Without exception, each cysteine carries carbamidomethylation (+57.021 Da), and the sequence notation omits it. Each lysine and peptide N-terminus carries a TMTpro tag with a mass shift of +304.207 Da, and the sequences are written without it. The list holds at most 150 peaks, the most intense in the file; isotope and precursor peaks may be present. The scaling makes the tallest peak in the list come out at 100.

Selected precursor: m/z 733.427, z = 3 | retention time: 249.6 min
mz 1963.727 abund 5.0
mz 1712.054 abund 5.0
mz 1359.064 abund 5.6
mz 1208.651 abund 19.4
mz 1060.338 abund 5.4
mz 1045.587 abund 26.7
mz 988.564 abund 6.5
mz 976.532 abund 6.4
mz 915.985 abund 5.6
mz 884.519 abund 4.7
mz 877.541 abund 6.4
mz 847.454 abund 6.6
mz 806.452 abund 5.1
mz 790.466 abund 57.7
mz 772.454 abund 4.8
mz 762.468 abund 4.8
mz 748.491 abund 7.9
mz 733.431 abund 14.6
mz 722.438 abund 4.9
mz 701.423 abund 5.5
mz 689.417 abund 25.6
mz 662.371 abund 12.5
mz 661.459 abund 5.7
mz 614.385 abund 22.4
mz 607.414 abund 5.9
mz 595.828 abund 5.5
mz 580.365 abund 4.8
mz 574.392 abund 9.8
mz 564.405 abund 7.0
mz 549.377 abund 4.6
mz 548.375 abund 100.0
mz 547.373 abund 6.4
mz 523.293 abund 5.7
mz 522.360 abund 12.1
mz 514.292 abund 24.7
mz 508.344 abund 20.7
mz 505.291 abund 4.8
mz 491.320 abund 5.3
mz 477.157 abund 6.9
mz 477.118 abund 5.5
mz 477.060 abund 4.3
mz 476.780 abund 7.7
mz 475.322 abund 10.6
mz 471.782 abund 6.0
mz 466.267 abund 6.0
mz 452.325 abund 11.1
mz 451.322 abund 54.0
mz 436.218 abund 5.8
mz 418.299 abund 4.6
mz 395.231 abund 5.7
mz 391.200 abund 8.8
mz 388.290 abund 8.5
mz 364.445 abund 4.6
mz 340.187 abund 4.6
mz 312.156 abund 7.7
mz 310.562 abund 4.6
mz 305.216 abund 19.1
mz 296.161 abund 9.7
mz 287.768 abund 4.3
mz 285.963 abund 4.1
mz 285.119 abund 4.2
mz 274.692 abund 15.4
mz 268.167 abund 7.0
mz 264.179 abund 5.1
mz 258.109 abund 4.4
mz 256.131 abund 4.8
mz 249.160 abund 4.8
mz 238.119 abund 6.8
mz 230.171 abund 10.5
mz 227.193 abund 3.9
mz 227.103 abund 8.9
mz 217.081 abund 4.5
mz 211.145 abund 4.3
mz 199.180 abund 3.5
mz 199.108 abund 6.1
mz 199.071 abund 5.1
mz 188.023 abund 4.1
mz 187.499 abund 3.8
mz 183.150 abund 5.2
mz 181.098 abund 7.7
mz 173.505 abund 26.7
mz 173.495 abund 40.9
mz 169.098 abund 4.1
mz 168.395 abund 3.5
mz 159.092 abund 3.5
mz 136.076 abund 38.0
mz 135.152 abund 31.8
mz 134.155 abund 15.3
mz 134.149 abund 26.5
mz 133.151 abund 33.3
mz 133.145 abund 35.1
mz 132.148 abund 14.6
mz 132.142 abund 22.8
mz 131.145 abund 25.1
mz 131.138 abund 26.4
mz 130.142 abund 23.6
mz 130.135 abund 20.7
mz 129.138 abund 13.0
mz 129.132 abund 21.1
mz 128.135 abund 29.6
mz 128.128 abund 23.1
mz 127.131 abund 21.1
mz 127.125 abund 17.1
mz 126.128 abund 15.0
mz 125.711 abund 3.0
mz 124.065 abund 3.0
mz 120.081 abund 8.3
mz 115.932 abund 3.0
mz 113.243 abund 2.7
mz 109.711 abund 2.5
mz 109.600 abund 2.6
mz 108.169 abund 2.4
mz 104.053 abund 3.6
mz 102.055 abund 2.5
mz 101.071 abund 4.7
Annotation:
mz,ion
451.322,y1
548.375,y2
274.692,y2(2+)
661.459,y3
748.491,y4
877.541,y5
475.322,b2
574.392,b3
689.417,b4
790.466,b5
988.564,b7
1045.587,b8
1208.651,b9
772.454,b5-H2O
762.468,a5
733.431,parent(3+)
181.098,internal TP-H2O
183.150,internal LP-CO
199.071,internal DT-H2O
199.108,internal TP
211.145,internal LP
217.081,internal DT
238.119,internal PTG-H2O
256.131,internal PTG
102.055,immonium E
136.076,immonium Y
305.216,cleaved tag
126.128,tag reporter
127.125,tag reporter
127.131,tag reporter
128.128,tag reporter
128.135,tag reporter
129.132,tag reporter
129.138,tag reporter
130.135,tag reporter
130.142,tag reporter
131.138,tag reporter
131.145,tag reporter
132.142,tag reporter
132.148,tag reporter
133.145,tag reporter
133.151,tag reporter
134.149,tag reporter
134.155,tag reporter
135.152,tag reporter
452.325,y1+i
549.377,y2+i
Possible sequences:
1. GLVDTPTGYIESLPK (firm)
Mods: only the fixed ones; Formula: C88[13C]14H166N18[15N]4O30; Share of listed intensity explained: 65%; Bond coverage: 12 of 14; Protein match: Nucleosome assembly protein 1-like 1 (Nap1l1, P28656); Protein positions: 58-72; Organism: Mus musculus; Measured neutral mass: 2197.259 Da; Termini: one end was not made by the enzyme; Order not shown by the fragments: G1-L2, P6-T7

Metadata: Sampled organism(s): Mus musculus. Cleaved with trypsin. The peptide ions were fragmented by HCD; the mass spectrometer was Orbitrap Fusion.